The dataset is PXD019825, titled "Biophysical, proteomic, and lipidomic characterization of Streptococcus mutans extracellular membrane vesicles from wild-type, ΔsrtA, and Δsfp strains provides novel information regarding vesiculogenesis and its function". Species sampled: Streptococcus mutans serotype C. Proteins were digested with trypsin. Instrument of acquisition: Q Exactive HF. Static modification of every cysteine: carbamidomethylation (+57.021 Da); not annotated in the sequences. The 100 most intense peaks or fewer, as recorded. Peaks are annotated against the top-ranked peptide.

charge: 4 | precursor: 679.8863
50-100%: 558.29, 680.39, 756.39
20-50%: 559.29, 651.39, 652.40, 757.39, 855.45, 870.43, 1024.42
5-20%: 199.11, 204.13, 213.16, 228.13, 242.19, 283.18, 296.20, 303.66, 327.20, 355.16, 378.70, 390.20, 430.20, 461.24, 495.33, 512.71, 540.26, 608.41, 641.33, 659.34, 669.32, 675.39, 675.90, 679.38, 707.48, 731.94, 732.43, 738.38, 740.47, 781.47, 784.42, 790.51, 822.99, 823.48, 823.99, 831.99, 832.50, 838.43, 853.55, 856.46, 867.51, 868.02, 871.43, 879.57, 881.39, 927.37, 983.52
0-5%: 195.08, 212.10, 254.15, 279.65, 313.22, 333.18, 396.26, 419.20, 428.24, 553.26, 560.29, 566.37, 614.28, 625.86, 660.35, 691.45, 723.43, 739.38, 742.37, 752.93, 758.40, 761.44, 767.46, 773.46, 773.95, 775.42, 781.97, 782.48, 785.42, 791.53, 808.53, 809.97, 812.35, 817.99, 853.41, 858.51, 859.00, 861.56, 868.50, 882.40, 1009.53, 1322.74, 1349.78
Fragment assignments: 204.13 y2 +GK | 333.18 y3 +E | 390.20 y4 +G | 461.24 y5 +A | 558.29 y6 +P | 279.65 y6^2 | 659.34 y7 +T | 756.39 y8 +P | 378.70 y8^2 | 870.43 y9 +N | 983.52 y10 +I | 242.19 b2 +IK | 313.22 b3 +A | 784.42 b7 | 855.45 b8 +A | 428.24 b8^2 | 1009.53 b10 +PG | 625.86 b12^2 +KL | 1349.78 b13 +V | 675.39 b13^2 | 731.94 b14^2 +L | 781.47 b15^2 +V | 831.99 b16^2 +T | 867.51 b17^2 +A | 641.33 y7-H2O | 738.38 y8-H2O | 853.41 y9-NH3 | 296.20 b3-NH3 | 838.43 b8-NH3 | 723.43 b14-NH3^2 | 822.99 b16-H2O^2 | 858.51 b17-H2O^2 | 199.11 PT internal | 212.10 NP internal | 213.16 LV internal | 228.13 IN internal | 283.18 PGK internal | 355.16 PAGE internal | 495.33 PGKLV internal | 553.26 PTPAGE internal | 608.41 PGKLVL internal | 559.29 y6 M+1 | 560.29 y6 M+2 | 660.35 y7 M+1 | 675.90 b13^2 M+1 | 732.43 b14^2 M+1 | 739.38 y8-H2O M+1 | 757.39 y8 M+1 | 758.40 y8 M+2 | 781.97 b15^2 M+1 | 782.48 b15^2 M+2 | 785.42 b7 M+1 | 823.48 b16-H2O^2 M+1 | 823.99 b16-H2O^2 M+2 | 856.46 b8 M+1 | 859.00 b17-H2O^2 M+1 | 871.43 y9 M+1
ID: IKAVEENAPGKLVLVTAINPTPAGEGK - very strong
Calculated monoisotopic mass: 2715.5171 Da
Matched intensity: 64%
Protein: Formate--tetrahydrofolate ligase (fhs, Q59925)
Position in protein: 45-71
Neutral mass: 2715.516 Da
Looks chimeric with: VKNITAILYPDDSNYEGK (3+, m/z 680.68): 812.35 y7 | 853.55 b8 | 927.37 y8 | 1024.42 y9